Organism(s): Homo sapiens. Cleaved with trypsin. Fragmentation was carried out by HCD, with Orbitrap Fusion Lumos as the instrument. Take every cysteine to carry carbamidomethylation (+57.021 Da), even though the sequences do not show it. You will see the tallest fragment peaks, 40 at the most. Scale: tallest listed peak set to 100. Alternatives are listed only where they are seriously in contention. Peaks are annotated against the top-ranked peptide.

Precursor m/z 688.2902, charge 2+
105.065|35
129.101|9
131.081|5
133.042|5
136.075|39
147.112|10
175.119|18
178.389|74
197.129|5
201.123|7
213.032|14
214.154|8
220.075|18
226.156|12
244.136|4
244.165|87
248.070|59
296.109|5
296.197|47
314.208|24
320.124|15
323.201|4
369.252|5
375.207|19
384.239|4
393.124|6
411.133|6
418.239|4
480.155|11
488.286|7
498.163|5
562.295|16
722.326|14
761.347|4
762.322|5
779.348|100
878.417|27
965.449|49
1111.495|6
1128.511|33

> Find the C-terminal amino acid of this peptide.
Arginine (R)

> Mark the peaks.
y8 779.348, b2 248.070, y10 965.449, imm. Y 136.075, y11 1128.511, y9 878.417, y1 175.119, a2 220.075, y6 562.295, y7 722.326, b4-H2O 480.155, b3 411.133, b3-H2O 393.124, y8-NH3 762.322, imm. C(cam) 133.042, b4 498.163, y4 418.239

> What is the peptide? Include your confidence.
SCYSVGCGSSGVR
P(correct): 99%
Not ruled out: none close

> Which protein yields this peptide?
Keratin-associated protein 13-2 (KRTAP13-2, Q52LG2), residues 116 to 128.

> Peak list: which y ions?
y1, y4, y6, y7, y8, y9, y10 and y11.

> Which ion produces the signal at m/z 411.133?
Ion b3 is the peak at m/z 411.133: the first 3 residues (SCY), charge 1+.

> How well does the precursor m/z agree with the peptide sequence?
theoretical_mz=688.2901; error=+0.2 ppm.